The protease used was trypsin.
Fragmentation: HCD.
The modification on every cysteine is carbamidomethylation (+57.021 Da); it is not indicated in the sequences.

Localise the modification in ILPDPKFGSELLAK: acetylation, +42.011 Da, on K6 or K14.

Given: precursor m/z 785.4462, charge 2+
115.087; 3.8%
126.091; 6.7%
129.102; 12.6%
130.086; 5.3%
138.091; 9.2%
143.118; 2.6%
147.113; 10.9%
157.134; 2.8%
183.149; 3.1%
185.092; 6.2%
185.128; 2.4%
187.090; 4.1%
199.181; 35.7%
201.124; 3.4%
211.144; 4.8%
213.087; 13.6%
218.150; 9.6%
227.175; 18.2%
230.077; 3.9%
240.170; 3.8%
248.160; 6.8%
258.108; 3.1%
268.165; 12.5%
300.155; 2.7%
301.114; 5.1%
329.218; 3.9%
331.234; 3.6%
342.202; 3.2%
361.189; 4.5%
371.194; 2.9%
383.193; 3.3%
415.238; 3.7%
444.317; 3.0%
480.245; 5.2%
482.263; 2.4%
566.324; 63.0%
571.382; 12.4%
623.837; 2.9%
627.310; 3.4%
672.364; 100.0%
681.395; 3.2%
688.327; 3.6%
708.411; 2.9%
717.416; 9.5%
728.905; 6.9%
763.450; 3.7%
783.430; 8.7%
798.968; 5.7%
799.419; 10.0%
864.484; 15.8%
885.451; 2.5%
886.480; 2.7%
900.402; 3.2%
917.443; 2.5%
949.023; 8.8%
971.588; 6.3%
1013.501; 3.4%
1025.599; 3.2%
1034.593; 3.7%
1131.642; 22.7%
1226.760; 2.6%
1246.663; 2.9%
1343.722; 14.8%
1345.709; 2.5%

With the modification on K6 there is a fit to y1 at 147.113, y2 at 218.150 and y8 at 864.484; with it on K14 there is not. So it is K6: ILPDPK(+42.01)FGSELLAK.

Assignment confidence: very likely
Peaks accounted for: 126.091: imm(K(ac)-NH3); 129.102: y1-H2O; 130.086: y1-NH3; 143.118: imm(K(ac)); 147.113: y1; 157.134: int LA-CO; 183.149: int LP-CO; 185.092: int PD-CO; 185.128: int LA; 199.181: a2; 201.124: y2-NH3; 211.144: int LP; 213.087: int PD; 218.150: y2; 227.175: b2; 240.170: int PK(+42.01)-CO; 268.165: int PK(+42.01); 331.234: y3; 383.193: int DPK(+42.01); 444.317: y4; 480.245: int PDPK(+42.01); 566.324: y10 2+; 623.837: y11 2+; 627.310: int PDPK(+42.01)F; 672.364: y12 2+; 688.327: int PK(+42.01)FGSE; 717.416: y7; 728.905: y13 2+; 864.484: y8; 1034.593: y9; 1131.642: y10; 1246.663: y11; 1343.722: y12